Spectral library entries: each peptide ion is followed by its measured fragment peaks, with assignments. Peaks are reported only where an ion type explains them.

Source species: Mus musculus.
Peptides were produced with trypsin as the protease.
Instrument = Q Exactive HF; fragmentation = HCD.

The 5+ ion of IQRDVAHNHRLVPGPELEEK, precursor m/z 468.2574
102.055 11 immonium E
110.072 23 immonium H
129.102 33 y1-H2O
130.086 23 y1-NH3
147.113 41 y1
258.145 16 y2-H2O
276.156 17 y2
387.188 16 y3-H2O
405.202 8 y3
409.885 14 b10³⁺
447.581 11 b11³⁺
480.604 44 b12³⁺
480.939 46 b12³⁺ iso1
512.958 8 b13³⁺
513.283 17 b4
518.283 18 y4
531.963 100 b14³⁺
629.316 17 y5-H2O
683.384 8 b6
720.405 32 b12²⁺
797.440 16 b14²⁺
Conf.: 90%

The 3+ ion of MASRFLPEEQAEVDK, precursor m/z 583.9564
101.071 17 immonium Q
102.055 23 immonium E
104.053 63 immonium M
120.081 17 immonium F
129.102 43 y1-H2O
130.086 30 y1-NH3
147.113 61 y1
175.090 32 a2
262.140 43 y2
356.147 16 int. PEE
361.208 24 y3
446.220 14 b4
513.742 17 y9-H2O²⁺
522.745 24 y9²⁺
561.289 46 y5
593.286 28 b5
672.315 21 y6-NH3
678.378 42 a6
689.346 24 y6
706.371 100 b6
774.392 18 y13²⁺
774.889 20 y13²⁺ iso1
809.904 32 y14²⁺
818.389 33 y7
932.462 23 b8
1044.486 32 y9
Conf.: 99%

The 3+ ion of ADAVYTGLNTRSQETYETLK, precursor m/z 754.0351
129.102 13 y1-H2O
130.086 11 y1-NH3
136.076 25 immonium Y
147.113 25 y1
159.076 9 a2
187.071 26 b2
187.144 21 int. TL-CO
215.139 15 int. TL
258.108 77 b3
260.198 10 y2
329.182 21 a4
357.176 19 b4
361.243 13 y3
735.368 7 y12²⁺
791.905 6 y13²⁺
820.418 30 y14²⁺
870.941 54 y15²⁺
952.475 100 y16²⁺
1002.009 12 y17²⁺
1037.527 7 y18²⁺
Conf.: 90%

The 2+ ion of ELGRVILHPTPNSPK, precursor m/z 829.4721
102.056 6 a1
129.103 9 y1-H2O
147.113 7 y1
226.155 8 y2-H2O
244.166 36 y2
299.135 12 int. PNS
331.196 21 y3
456.258 9 b4
524.286 7 y5-H2O
542.293 94 y5
549.821 7 b10-H2O²⁺
558.830 8 b10²⁺
643.342 10 y6
664.375 9 b12²⁺
664.872 10 b12²⁺ iso1
668.409 9 b6
698.889 24 b13-H2O²⁺
707.891 25 b13²⁺
722.382 13 y7-H2O
723.370 9 y7-NH3
740.393 69 y7
753.497 6 a7
756.412 5 b14²⁺
756.911 7 b14²⁺ iso1
764.950 13 y14²⁺
781.493 34 b7
820.469 79 p-H2O²⁺
820.966 90 p-NH3²⁺
877.453 18 y8
890.556 9 a8
918.552 100 b8
1088.656 8 a10
1098.644 48 b10-H2O
1116.660 17 b10
1327.736 6 b12
1396.766 8 b13-H2O
1397.759 8 b13-NH3
Conf.: 99%

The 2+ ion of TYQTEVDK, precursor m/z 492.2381
101.072 12 immonium Q
129.102 12 y1-H2O
130.086 8 y1-NH3
136.076 19 immonium Y
147.113 21 y1
237.123 100 a2
262.140 13 y2
361.207 7 y3
490.250 8 y4
591.295 20 y5
701.343 11 y6-H2O
702.328 34 y6-NH3
719.356 23 y6
Conf.: 99%